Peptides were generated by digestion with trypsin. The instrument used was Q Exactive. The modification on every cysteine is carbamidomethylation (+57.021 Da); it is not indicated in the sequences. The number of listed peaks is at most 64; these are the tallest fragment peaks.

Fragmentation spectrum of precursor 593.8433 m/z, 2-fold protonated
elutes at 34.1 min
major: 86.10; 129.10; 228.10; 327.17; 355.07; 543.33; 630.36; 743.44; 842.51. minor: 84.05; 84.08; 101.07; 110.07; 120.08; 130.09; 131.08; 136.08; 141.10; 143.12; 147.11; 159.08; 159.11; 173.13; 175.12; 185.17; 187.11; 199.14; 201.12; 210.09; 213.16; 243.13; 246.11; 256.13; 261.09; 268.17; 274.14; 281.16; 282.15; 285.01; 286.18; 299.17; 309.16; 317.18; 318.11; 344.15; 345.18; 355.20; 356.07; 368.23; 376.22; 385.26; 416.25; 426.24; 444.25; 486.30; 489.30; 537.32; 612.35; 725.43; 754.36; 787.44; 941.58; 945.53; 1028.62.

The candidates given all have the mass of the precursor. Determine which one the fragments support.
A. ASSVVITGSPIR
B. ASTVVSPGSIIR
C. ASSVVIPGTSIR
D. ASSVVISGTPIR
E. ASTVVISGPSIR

Chosen: D (ASSVVISGTPIR).

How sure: very high, 99%
Assignments:
86.10 imm. L/I
131.08 a2
159.08 b2
159.11 int. SV-CO
173.13 int. IS-CO
175.12 y1
185.17 int. VI-CO
187.11 int. SV
199.14 int. VV
201.12 int. IS
213.16 int. VI
228.10 b3-H2O
246.11 b3
256.13 int. GTP
268.17 int. SVV-H2O
274.14 int. SSV
286.18 int. SVV
317.18 a4
327.17 b4-H2O
345.18 b4
368.23 y3-NH3
385.26 y3
416.25 a5
426.24 b5-H2O
444.25 b5
486.30 y4
543.33 y5
612.35 y6-H2O
630.36 y6
725.43 y7-H2O
743.44 y7
842.51 y8
941.58 y9
1028.62 y10